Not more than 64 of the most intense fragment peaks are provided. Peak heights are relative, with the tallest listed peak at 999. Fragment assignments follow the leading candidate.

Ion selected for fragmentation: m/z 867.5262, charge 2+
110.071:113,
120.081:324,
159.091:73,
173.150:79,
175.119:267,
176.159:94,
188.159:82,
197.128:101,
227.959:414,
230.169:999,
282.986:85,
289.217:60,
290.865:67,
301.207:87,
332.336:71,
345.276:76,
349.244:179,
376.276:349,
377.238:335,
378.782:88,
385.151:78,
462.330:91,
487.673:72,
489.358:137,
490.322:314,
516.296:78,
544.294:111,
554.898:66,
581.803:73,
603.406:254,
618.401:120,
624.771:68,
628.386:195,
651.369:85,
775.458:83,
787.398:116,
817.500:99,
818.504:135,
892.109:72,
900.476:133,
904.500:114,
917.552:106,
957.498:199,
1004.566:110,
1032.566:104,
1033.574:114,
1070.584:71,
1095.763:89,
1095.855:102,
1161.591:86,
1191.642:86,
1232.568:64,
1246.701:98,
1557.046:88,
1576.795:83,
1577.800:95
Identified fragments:
230.17 intact tag
376.28 y1
377.24 b1
120.08 imm F
490.32 b2
603.41 b3
349.24 a1
489.36 y2
618.40 y3
917.55 y6
817.50 b5
462.33 a2
Shortlist:
  [+229.1629]-FLLVDEGLELK[+229.1629]: 0.99
Calculated mass: 1733.0381 Da; Error: -0.1 ppm; From protein: Probable RNA 3'-terminal phosphate cyclase-like protein (Rtc1, P56175); Organism: Drosophila melanogaster; Order not shown by the fragments: V4-D5, E6-L8

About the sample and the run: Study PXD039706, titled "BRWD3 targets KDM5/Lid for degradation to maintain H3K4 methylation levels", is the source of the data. The analysed material came from Drosophila melanogaster. Sample conditions: material: embryos; time: 18-24 h after egg laying; extract: anti-HA immunoprecipitation; mixed conditions: BRWD3-HA IP and Oregon-R control IP, 3 replicates each. Digestion: trypsin. The peptide ions were fragmented by HCD; the mass spectrometer was Orbitrap Fusion.